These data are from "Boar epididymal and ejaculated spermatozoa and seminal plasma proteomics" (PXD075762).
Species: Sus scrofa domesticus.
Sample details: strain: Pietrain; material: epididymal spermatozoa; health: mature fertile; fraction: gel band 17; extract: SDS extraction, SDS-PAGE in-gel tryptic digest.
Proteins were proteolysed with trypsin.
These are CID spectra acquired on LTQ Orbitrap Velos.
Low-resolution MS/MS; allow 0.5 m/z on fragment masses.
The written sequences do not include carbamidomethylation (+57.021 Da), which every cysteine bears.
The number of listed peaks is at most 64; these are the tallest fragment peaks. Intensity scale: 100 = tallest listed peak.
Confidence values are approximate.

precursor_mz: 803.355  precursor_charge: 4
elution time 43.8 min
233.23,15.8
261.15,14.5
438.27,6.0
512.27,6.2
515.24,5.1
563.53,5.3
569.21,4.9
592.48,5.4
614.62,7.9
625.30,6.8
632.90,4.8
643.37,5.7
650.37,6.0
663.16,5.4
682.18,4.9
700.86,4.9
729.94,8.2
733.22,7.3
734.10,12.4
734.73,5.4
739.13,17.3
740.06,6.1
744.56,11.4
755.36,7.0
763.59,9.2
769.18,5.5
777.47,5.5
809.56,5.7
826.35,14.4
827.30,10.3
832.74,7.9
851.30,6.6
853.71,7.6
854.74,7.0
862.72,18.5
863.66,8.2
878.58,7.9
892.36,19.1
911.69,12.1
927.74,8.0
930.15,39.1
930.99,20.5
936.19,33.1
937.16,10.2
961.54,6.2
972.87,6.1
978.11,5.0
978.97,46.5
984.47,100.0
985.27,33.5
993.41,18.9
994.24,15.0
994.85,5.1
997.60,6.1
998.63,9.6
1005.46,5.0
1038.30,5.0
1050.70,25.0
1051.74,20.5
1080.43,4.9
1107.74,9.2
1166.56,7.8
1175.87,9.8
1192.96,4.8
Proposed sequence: FIYGGCQGNNNNFQSEN[Deamidated]VCKDICSQKK
Confidence in the match: 70%
Competing matches: FIYGGCQGNNNN[Deamidated]FQSENVCKDICSQKK 10%
These differ only in where the modification sits.
Neutral mass: 3209.391 Da
Fragment ions (best match):
233.23,15.8 a2
261.15,14.5 b2
438.27,6.0 ?
512.27,6.2 ?
515.24,5.1 ?
563.53,5.3 ?
569.21,4.9 ?
592.48,5.4 ?
614.62,7.9 ?
625.30,6.8 ?
632.90,4.8 ?
643.37,5.7 ?
650.37,6.0 y5
663.16,5.4 ?
682.18,4.9 ?
700.86,4.9 ?
729.94,8.2 ?
733.22,7.3 ?
734.10,12.4 ?
734.73,5.4 ?
739.13,17.3 ?
740.06,6.1 ?
744.56,11.4 ?
755.36,7.0 y12++
763.59,9.2 y6
769.18,5.5 ?
777.47,5.5 ?
809.56,5.7 ?
826.35,14.4 b7
827.30,10.3 ?
832.74,7.9 ?
851.30,6.6 b15++
853.71,7.6 ?
854.74,7.0 ?
862.72,18.5 y14++
863.66,8.2 ?
878.58,7.9 y7
892.36,19.1 ?
911.69,12.1 ?
927.74,8.0 ?
930.15,39.1 y24+++
930.99,20.5 ?
936.19,33.1 y15++
937.16,10.2 ?
961.54,6.2 ?
972.87,6.1 ?
978.11,5.0 ?
978.97,46.5 ?
984.47,100.0 y25+++ or y16-H2O++
985.27,33.5 ?
993.41,18.9 y16++
994.24,15.0 ?
994.85,5.1 ?
997.60,6.1 b9
998.63,9.6 ?
1005.46,5.0 ?
1038.30,5.0 ?
1050.70,25.0 y17++
1051.74,20.5 ?
1080.43,4.9 ?
1107.74,9.2 y18++
1166.56,7.8 y9
1175.87,9.8 ?
1192.96,4.8 y20++